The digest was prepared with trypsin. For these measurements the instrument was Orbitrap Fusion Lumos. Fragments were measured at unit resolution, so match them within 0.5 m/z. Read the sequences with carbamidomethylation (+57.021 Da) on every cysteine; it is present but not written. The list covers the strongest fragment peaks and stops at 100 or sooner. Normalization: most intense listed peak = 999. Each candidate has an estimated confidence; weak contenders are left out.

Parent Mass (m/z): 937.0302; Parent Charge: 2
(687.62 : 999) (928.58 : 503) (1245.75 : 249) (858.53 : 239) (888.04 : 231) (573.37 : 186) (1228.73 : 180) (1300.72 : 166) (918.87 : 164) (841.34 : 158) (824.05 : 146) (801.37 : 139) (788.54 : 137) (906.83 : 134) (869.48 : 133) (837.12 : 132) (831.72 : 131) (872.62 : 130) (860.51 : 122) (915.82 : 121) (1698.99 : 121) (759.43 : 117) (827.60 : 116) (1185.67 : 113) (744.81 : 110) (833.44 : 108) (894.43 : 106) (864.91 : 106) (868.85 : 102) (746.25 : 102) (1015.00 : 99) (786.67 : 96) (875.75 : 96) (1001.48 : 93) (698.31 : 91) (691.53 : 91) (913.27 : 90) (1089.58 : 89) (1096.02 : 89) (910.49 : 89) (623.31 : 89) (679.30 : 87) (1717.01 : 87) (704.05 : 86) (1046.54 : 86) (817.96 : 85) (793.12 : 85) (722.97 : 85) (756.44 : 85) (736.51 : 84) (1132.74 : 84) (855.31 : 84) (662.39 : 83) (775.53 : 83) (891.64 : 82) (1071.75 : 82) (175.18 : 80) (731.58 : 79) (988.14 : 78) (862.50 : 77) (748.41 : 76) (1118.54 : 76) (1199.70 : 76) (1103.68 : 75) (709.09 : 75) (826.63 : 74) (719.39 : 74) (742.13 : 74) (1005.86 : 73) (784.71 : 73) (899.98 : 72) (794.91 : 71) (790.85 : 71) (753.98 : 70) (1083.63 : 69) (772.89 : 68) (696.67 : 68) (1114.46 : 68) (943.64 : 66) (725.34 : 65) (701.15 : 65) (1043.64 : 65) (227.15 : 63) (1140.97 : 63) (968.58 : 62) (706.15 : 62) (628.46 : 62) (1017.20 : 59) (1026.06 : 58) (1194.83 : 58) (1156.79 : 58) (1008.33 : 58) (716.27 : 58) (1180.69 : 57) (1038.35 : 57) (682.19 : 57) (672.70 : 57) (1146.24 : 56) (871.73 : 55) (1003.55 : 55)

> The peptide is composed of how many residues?
16 residues in total.

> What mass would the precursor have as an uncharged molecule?
Subtract 1.00728 from the m/z and multiply the result by 2: 1872.046 Da.

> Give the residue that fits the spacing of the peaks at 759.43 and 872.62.
The residue matching the gap of 113.19 is leucine or isoleucine (L/I), residue mass 113.08.

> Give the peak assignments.
175.18 is y1+ | 227.15 is b2+ | 573.37 is y4+ | 623.31 is y10++ | 628.46 is b6+ | 687.62 is y11++ | 725.34 is b7+ | 759.43 is y6+ | 788.54 is y13++ | 824.05 is y14++ | 860.51 is a8+ | 872.62 is y7+ | 968.58 is y8-NH3+ | 1001.48 is b9+ | 1185.67 is b11+ | 1228.73 is y10-NH3+ | 1245.75 is y10+ | 1300.72 is b12+ | 1698.99 is b15+

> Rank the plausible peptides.
ILASDKPYILADELRR
Assignment confidence: 99%

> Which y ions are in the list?
y1, y4, y6, y7, y10, y11, y13 and y14.

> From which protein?
Alpha-actinin-2 isoform X1 (ACTN2, A0A6J0T6C4), residues 838 to 853.